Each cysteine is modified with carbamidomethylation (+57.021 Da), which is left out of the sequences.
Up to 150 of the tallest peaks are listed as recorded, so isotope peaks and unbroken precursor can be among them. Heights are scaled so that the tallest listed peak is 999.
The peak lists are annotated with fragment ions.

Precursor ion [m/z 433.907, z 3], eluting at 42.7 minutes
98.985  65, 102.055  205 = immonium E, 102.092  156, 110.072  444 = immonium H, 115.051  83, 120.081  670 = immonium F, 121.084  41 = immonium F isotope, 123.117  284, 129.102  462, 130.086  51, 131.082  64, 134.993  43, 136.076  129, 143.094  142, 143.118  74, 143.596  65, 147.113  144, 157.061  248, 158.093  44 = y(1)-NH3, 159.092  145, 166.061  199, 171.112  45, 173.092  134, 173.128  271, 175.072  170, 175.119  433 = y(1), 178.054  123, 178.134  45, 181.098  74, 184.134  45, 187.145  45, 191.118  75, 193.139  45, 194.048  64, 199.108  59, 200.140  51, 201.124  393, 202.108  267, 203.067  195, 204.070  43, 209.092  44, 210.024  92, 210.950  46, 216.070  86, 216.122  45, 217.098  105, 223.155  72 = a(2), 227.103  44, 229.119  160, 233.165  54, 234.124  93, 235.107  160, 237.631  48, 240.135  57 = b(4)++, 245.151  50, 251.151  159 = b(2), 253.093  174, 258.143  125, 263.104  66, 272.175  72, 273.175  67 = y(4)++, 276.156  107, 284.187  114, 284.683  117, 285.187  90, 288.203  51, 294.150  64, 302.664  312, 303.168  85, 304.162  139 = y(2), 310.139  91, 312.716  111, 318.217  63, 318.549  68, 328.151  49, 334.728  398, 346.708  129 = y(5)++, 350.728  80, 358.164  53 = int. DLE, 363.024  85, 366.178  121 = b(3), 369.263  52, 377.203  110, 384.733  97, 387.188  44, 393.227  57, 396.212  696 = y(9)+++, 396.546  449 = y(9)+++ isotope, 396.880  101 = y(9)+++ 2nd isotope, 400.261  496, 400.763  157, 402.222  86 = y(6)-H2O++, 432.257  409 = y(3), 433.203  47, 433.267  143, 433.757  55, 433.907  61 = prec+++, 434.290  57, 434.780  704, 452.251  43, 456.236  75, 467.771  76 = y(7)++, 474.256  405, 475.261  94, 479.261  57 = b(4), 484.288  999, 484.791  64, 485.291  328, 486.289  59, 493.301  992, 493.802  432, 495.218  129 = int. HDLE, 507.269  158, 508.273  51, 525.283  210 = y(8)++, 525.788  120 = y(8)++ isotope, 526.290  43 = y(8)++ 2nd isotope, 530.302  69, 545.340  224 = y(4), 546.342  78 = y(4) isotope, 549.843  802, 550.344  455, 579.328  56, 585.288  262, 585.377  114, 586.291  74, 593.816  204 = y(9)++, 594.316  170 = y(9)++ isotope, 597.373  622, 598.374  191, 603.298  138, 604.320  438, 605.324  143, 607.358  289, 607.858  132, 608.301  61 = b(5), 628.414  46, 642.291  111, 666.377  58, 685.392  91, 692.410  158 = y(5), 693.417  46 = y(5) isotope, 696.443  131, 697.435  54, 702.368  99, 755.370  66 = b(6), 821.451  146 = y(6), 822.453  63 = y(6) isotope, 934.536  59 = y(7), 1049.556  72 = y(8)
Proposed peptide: IHDLEFLKER
Estimated confidence: 99%
Lower-ranked matches: none in contention
PTMs: none; Elemental formula: C59H94N16O17; Monoisotopic mass: 1298.6983 Da; Share of listed intensity explained: 26%; Backbone bonds with an ion: 9 of 9; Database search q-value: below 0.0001; Protein: aspartate--tRNA ligase (ASPRS, D7FT77); Protein positions: 545-554; Protein's organism: Ectocarpus siliculosus; Observed mass: 1298.699 Da; Residues whose order the peaks leave open: none
Apparently also in the isolation window: RVLDIVEPTEK, 3+, precursor 433.58. Ions: 147.113 (y(1)) | 276.156 (y(2)) | 369.263 (b(3)) | 377.203 (y(3)) | 474.256 (y(4)) | 484.288 (b(4)) | 597.373 (b(5)) | 603.298 (y(5)) | 696.443 (b(6)) | 702.368 (y(6))

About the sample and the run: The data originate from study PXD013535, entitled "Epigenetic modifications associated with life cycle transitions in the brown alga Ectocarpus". Species of origin: Ectocarpus siliculosus. Recorded for this sample: strain: Ec32; material: histones from isolated nuclei; extract: acid-extracted histones, SDS-PAGE gel band, protease digest. Proteins were subjected to digestion with trypsin. Acquisition details: instrument Q Exactive HF-X, fragmentation HCD.